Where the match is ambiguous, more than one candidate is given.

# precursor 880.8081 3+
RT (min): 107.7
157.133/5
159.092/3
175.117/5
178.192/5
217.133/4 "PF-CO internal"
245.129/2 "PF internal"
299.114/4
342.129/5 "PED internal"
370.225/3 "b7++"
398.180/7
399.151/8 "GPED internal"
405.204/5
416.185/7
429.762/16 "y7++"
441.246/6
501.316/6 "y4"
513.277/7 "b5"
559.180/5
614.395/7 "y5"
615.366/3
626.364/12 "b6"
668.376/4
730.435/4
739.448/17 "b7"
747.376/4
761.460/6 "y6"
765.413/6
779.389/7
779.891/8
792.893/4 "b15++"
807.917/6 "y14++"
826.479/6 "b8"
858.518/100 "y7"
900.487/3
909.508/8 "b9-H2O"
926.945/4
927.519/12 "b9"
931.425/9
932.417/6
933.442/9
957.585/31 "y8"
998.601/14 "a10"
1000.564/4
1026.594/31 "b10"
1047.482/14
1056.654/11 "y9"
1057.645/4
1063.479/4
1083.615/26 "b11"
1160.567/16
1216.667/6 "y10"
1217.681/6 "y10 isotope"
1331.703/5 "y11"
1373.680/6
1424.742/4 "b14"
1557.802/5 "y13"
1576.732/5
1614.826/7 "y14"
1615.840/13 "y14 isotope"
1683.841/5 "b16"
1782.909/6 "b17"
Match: GRAEVLISTVGPEDC[Carbamidomethyl]VVPFLTRPK
ID confidence: 99%
Modified residues: carbamidomethylation on C15 | Explained intensity: 70% | Source protein: Methionine--tRNA ligase, cytoplasmic (MARS1, P56192) | Residues: 24-47 | Observed mass: 2639.402 Da | Order not fixed by the main ion series: G1-V5, P12-E13, T21-K24

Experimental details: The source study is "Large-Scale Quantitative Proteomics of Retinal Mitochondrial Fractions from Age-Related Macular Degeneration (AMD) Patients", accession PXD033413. The sample material stems from Homo sapiens. For digestion, trypsin was used. Instrument: Orbitrap Fusion Lumos.